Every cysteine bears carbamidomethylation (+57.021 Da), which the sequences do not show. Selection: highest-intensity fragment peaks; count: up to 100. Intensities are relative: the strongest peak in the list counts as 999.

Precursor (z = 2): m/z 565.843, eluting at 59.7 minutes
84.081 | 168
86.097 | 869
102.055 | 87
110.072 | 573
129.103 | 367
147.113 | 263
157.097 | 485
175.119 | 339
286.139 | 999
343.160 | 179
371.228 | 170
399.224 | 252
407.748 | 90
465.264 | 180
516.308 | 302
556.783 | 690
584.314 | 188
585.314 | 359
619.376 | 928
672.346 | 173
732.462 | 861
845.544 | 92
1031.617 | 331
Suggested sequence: VGEIISGTVKK (99%)
Modified residues: none
Calculated mass: 1129.6707 Da
Intensity explained: 69%
Cleavages seen: 6 of 10
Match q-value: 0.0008
Protein's organism: Pseudomonas putida
Neutral mass: 1129.671 Da
Residues whose order the peaks leave open: S6-K10
Assignments: 84.081 [imm(K-17)], 86.097 [imm(L/I)], 102.055 [imm(E)], 129.103 [a2], 147.113 [y1], 157.097 [b2], 286.139 [b3], 371.228 [a4], 399.224 [b4], 516.308 [y10(2+)], 619.376 [y6], 732.462 [y7], 845.544 [y8], 1031.617 [y10]

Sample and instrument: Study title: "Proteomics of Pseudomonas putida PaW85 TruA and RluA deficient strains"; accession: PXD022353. The sample was taken from Pseudomonas putida KT2440. Proteolytic enzyme: trypsin. What were the spectra measured on? LTQ Orbitrap XL.